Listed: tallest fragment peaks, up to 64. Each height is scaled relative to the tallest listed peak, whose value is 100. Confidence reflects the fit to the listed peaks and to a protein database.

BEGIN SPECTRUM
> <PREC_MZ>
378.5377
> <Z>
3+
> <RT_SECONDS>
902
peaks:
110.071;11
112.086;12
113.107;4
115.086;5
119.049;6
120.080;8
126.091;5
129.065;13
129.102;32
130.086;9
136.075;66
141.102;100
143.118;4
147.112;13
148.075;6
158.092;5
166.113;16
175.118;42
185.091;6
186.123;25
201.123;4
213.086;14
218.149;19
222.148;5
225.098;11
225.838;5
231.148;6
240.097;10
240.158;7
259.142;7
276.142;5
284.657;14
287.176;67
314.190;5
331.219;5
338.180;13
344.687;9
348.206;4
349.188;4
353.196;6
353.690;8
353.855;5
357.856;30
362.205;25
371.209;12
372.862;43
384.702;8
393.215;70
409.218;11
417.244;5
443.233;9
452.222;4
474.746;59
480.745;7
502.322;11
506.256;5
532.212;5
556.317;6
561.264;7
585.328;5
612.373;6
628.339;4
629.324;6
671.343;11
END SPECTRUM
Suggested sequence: K[Carbamidomethyl]YPDLERR (leaning, 65%) or [Carbamidomethyl]-KYPDLERR (doubtful, 25%)
From protein: PHD finger protein 10 (PHF10, Q8WUB8); Location: 106-113; Precursor neutral mass: 1132.591 Da
Ion assignments under the best match:
  393.215 y6(2+)
  287.176 y4(2+)
  136.075 Imm-Y
  474.746 y7(2+)
  372.862 precursor-NH3(3+)
  175.118 y1
  166.113 y2(2+)
  213.086 int. PD
  112.086 Imm-R-NH3
  671.343 y5-NH3
  344.687 y5(2+)
  443.233 y3-NH3
  384.702 y6-NH3(2+)
  561.264 b4
  185.091 int. PD-CO
  556.317 y4-NH3
  158.092 y1-NH3
  314.190 y2-NH3
  331.219 y2
  349.188 b2

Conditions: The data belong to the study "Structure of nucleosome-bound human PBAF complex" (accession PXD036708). Organism(s): Homo sapiens. Conditions of this sample: strain: Expi293F; material: purified recombinant PBAF complex bound to acetylated nucleosome; treatment: DSS cross-linking with ADP-BeF3. Cleavage enzyme: trypsin. Note that the data were acquired on Q Exactive with HCD fragmentation.